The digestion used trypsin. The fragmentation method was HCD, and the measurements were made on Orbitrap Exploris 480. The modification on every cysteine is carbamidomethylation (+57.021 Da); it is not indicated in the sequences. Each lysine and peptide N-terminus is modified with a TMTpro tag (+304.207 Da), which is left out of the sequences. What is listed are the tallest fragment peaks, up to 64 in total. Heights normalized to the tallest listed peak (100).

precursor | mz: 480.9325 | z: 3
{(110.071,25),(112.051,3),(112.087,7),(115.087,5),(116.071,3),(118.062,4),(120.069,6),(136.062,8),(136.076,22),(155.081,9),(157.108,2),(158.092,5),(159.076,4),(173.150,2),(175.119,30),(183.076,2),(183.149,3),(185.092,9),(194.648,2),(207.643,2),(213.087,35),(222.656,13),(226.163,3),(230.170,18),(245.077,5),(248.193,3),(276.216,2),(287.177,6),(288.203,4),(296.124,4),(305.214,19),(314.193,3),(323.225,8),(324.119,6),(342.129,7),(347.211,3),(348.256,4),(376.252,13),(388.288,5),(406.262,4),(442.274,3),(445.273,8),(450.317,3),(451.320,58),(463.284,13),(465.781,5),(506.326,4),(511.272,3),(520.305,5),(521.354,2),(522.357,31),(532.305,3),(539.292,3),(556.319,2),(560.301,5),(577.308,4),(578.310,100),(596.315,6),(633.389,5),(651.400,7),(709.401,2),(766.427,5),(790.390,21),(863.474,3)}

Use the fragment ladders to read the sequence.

The precursor at m/z 480.9325 with charge 3+ has a neutral mass of 1439.776 Da.

Take water plus a proton (19.018) as the start and read the y series from the C-terminus:
y1 451.320: +432.302 = K(+304.21)
y2 522.357: +71.037 = A
y3 651.400: +129.043 = E
y4 766.427: +115.027 = D
y5 863.474: +97.047 = P
From: last y ion; to: whole peptide (MH+); difference: 577.31 = a gap, perhaps C(+57.02) + L/I, or S + W, after taking off the terminal +304.21

Take a proton (1.007) as the start and read the b series from the N-terminus:
b1 376.252: +375.245 = A with the terminal +304.21
b2 463.284: +87.032 = S
b3 578.310: +115.026 = D
b5 790.390: +212.080 = a gap, perhaps D + P
Delta mass, final b ion to full peptide (MH+ minus water): 632.38 = an unassigned stretch

Sequence matched: ASDPDEAK (theoretical mass 1439.775 Da).

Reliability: 99%
Fragment annotation: 578.310: b3; 451.320: y1; 213.087: int(DP); 522.357: y2; 790.390: b5; 305.214: whole tag; 376.252: b1; 463.284: b2; 185.092: int(DP-CO); 445.273: b2-H2O; 342.129: int(PDE); 651.400: y3; 324.119: int(PDE-H2O); 560.301: b3-H2O; 245.077: int(DE); 766.427: y4; 633.389: y3-H2O; 348.256: a1; 863.474: y5; 226.163: y1²⁺